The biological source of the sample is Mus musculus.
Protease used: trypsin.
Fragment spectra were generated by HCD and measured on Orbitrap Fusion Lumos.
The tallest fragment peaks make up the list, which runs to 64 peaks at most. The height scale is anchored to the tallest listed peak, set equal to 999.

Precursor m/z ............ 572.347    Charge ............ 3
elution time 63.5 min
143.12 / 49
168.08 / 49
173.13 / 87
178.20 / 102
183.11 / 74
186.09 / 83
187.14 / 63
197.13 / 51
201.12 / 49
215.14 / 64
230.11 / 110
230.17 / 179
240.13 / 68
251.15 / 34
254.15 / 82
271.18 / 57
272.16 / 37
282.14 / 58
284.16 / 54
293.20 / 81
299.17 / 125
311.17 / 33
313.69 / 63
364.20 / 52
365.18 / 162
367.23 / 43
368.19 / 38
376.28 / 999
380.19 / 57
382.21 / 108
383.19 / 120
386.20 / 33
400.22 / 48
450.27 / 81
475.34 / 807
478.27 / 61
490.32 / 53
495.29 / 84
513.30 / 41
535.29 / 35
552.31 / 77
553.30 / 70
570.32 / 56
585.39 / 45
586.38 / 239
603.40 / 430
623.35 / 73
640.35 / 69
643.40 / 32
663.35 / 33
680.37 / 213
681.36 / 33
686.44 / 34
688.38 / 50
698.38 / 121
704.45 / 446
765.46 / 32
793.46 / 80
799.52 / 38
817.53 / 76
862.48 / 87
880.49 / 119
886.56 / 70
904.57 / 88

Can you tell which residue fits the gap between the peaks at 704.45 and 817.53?
A residue mass of 113.08, that of leucine or isoleucine (L/I), matches the observed gap of 113.08.

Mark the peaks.
376.28 = y1, 475.34 = y2, 603.40 = y3, 704.45 = y4, 817.53 = y5, 904.57 = y6, 186.09 = b2, 299.17 = b3, 400.22 = b4, 513.30 = b5, 570.32 = b6, 698.38 = b8, 585.39 = y3-H2O, 586.38 = y3-NH3, 686.44 = y4-H2O, 799.52 = y5-H2O, 886.56 = y6-H2O, 168.08 = b2-H2O, 282.14 = b3-NH3, 382.21 = b4-H2O, 383.19 = b4-NH3, 495.29 = b5-H2O, 552.31 = b6-H2O, 553.30 = b6-NH3, 623.35 = b7-H2O, 680.37 = b8-H2O, 681.36 = b8-NH3, 793.46 = b9-H2O, 880.49 = b10-H2O, 271.18 = a3, 173.13 = int. LS-CO, 183.11 = int. LS-H2O, 187.14 = int. LT-CO, 197.13 = int. LT-H2O, 201.12 = int. LS, 215.14 = int. LT, 230.11 = int. TQ, 254.15 = int. GLT-H2O, 272.16 = int. GLT, 230.17 = whole tag

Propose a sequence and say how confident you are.
- QGLTLGAGLSLTQVK(+229.16) (99%)

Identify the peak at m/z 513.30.
m/z 513.30 is assigned as b5, that is, the first 5 residues (QGLTL), charge 1+.